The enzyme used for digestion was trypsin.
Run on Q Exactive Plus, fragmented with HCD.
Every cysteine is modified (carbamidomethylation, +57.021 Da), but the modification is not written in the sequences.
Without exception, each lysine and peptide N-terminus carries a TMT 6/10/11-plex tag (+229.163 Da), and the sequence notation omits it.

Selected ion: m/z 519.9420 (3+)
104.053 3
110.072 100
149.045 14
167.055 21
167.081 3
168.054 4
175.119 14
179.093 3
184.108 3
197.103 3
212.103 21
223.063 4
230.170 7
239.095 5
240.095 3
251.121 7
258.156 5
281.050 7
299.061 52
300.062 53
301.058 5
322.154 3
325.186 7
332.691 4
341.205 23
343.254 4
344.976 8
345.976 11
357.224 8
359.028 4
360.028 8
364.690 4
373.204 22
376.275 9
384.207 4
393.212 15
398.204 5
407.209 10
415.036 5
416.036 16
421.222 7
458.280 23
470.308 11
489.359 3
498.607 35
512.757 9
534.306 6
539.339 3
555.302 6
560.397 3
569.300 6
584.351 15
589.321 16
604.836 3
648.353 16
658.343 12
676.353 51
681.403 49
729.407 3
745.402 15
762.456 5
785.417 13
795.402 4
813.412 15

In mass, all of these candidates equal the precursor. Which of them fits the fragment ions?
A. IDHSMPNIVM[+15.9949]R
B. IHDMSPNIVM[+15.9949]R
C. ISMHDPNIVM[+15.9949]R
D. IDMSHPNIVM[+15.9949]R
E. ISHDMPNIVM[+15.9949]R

Option D.

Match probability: 0.99
Fragment ions: 110.07: imm(H) | 676.35: b4 | 681.40: y6-CH4SO | 498.61: p-CH4SO³⁺ | 341.21: y6-CH4SO²⁺ | 458.28: b2 | 373.20: y6²⁺ | 212.10: PN internal | 648.35: y5 | 589.32: b3 | 584.35: y5-CH4SO | 745.40: y6 | 813.41: b5 | 175.12: y1 | 785.42: a5 | 658.34: b4-H2O | 470.31: y4-CH4SO | 407.21: b5²⁺ | 512.76: b7²⁺ | 357.22: y3-CH4SO | 230.17: tag ion | 421.22: y3 | 325.19: PNI internal | 534.31: y4 | 569.30: b8²⁺ | 398.20: b5-H2O²⁺ | 258.16: y2-CH4SO | 343.25: b1 | 364.69: y6-NH3²⁺ | 795.40: b5-H2O | 104.05: imm(M) | 184.11: PN-CO internal | 322.15: y2